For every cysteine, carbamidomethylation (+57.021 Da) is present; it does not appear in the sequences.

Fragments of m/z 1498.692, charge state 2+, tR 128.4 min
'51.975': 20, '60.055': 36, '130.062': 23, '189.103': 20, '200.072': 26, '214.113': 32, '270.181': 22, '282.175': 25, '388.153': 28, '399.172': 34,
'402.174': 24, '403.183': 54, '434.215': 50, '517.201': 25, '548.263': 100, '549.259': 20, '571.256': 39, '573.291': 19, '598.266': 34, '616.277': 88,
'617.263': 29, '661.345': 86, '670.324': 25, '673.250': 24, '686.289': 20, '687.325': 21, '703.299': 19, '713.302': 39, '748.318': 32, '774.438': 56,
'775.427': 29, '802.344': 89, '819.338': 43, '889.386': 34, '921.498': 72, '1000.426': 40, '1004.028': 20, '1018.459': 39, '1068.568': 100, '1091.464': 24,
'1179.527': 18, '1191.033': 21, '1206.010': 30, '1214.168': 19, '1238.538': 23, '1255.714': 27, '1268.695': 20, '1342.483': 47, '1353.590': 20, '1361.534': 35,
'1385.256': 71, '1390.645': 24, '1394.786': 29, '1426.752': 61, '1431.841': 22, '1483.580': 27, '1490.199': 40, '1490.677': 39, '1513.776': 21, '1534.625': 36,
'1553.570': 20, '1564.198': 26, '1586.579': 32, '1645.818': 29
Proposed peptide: DTWNVWSEYGNMSSATVFFILNQMR
Estimated probability: 99%
Modified residues: none; Theoretical neutral mass: 2995.3633 Da; Intensity explained: 45%; Bonds covered: 14 of 24; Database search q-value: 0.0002; Neutral mass: 2995.369 Da
Annotation:
'51.975': 20 [unassigned], '60.055': 36 [unassigned], '130.062': 23 [unassigned], '189.103': 20 [unassigned], '200.072': 26 [unassigned], '214.113': 32 [unassigned], '270.181': 22 [unassigned], '282.175': 25 [unassigned], '388.153': 28 [unassigned], '399.172': 34 [unassigned],
'402.174': 24 [internal TWN], '403.183': 54 [unassigned], '434.215': 50 [y3], '517.201': 25 [b4], '548.263': 100 [y4], '549.259': 20 [unassigned], '571.256': 39 [unassigned], '573.291': 19 [unassigned], '598.266': 34 [b5-H2O], '616.277': 88 [b5],
'617.263': 29 [unassigned], '661.345': 86 [y5], '670.324': 25 [unassigned], '673.250': 24 [unassigned], '686.289': 20 [unassigned], '687.325': 21 [unassigned], '703.299': 19 [unassigned], '713.302': 39 [unassigned], '748.318': 32 [unassigned], '774.438': 56 [y6],
'775.427': 29 [unassigned], '802.344': 89 [b6], '819.338': 43 [unassigned], '889.386': 34 [b7], '921.498': 72 [y7], '1000.426': 40 [b8-H2O], '1004.028': 20 [unassigned], '1018.459': 39 [unassigned], '1068.568': 100 [y8], '1091.464': 24 [unassigned],
'1179.527': 18 [unassigned], '1191.033': 21 [y20++], '1206.010': 30 [unassigned], '1214.168': 19 [unassigned], '1238.538': 23 [unassigned], '1255.714': 27 [unassigned], '1268.695': 20 [y10], '1342.483': 47 [unassigned], '1353.590': 20 [unassigned], '1361.534': 35 [unassigned],
'1385.256': 71 [unassigned], '1390.645': 24 [y23++], '1394.786': 29 [unassigned], '1426.752': 61 [y12], '1431.841': 22 [unassigned], '1483.580': 27 [b12], '1490.199': 40 [precursor-NH3++], '1490.677': 39 [unassigned], '1513.776': 21 [y13], '1534.625': 36 [unassigned],
'1553.570': 20 [b13-NH3], '1564.198': 26 [unassigned], '1586.579': 32 [unassigned], '1645.818': 29 [unassigned]

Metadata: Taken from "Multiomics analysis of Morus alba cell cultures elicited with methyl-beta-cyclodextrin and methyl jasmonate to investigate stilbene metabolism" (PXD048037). Taxonomy: Morus alba. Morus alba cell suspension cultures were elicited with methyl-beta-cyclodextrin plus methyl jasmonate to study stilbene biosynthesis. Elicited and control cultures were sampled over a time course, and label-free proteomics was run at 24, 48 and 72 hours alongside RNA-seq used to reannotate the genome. The sample: material: suspension culture cells; extract: total protein, phenol extraction, tryptic digest; time: 48 h. Protease for the digest: trypsin. The instrument in this experiment was 6550 iFunnel Q-TOF LC/MS; ions were fragmented by CID.